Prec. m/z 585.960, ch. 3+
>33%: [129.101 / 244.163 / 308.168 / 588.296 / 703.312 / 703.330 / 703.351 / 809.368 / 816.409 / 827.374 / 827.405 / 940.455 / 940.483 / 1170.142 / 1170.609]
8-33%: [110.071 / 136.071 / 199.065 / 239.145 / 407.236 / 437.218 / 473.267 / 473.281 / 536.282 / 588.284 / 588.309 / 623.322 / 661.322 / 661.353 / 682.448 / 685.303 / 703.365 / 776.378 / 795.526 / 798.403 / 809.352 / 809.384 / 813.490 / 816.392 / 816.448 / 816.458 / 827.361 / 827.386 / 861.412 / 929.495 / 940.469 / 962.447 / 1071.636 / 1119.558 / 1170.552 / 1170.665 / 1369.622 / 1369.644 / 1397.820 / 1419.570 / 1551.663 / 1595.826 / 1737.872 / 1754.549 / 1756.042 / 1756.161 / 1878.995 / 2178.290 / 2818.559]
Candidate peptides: {"VAHVESTCLLDDAGTPK": "very high, 99%"}
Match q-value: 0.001
Protein: HLA class II histocompatibility antigen, DM beta chain (HLA-DMB, P28068)
Location: 22-38
Neutral mass: 1754.858 Da
Peak assignments:
| m/z | ion |
|---|---|
| 703.330 | y7 |
| 244.163 | y2 |
| 816.409 | y8 |
| 940.455 | b9 |
| 129.101 | y1-H2O |
| 809.368 | b8-H2O |
| 308.168 | b3 |
| 827.374 | b8 |
| 588.296 | y6 |
| 110.071 | imm. H |
| 473.267 | y5 |
| 536.282 | b5 |
| 929.495 | y9 |
| 623.322 | b6 |
| 685.303 | y7-H2O |
| 407.236 | b4 |
| 798.403 | y8-H2O |
| 437.218 | internal-AHVE |

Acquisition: Species: Homo sapiens. Sample conditions: run type: fraction series; strain: IHW09060; material: HLA-homozygous B lymphoblastoid cells; medium: RPMI with 15% fetal bovine serum and sodium pyruvate; extract: HLA-DQ-bound peptides (SPVL3 antibody affinity eluate); fraction: RP-HPLC fraction 21. Take into account that no protease digestion was applied to these peptides. Instrument: TripleTOF 5600.